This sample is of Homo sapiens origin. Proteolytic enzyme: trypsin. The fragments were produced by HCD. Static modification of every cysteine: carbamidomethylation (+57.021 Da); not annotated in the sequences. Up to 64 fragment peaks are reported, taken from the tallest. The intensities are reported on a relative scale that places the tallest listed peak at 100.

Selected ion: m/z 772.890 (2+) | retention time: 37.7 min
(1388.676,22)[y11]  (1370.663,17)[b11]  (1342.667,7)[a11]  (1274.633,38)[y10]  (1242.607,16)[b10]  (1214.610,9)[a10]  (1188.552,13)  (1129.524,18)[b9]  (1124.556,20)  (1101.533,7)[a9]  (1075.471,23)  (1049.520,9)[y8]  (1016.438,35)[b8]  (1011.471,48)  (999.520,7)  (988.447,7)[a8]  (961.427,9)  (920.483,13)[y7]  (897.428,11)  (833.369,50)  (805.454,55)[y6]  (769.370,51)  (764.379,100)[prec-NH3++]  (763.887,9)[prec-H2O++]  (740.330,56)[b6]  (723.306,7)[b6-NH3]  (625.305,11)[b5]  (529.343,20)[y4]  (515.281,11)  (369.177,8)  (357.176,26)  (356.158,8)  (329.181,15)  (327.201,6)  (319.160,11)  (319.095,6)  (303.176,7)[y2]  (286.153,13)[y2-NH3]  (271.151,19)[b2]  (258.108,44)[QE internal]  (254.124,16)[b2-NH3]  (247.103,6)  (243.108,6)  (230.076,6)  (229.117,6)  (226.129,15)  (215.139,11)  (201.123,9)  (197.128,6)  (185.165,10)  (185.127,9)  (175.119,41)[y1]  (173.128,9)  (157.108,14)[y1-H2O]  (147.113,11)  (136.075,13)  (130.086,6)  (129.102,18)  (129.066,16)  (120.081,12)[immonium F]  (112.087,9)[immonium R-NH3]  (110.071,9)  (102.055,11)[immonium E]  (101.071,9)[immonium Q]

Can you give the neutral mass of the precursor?
1543.765 Da, found by subtracting 1.00728 from the m/z and multiplying the difference by 2.

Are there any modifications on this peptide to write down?
No modification to report.

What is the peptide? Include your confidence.
RNPQEDFELIQR [very high, 99%]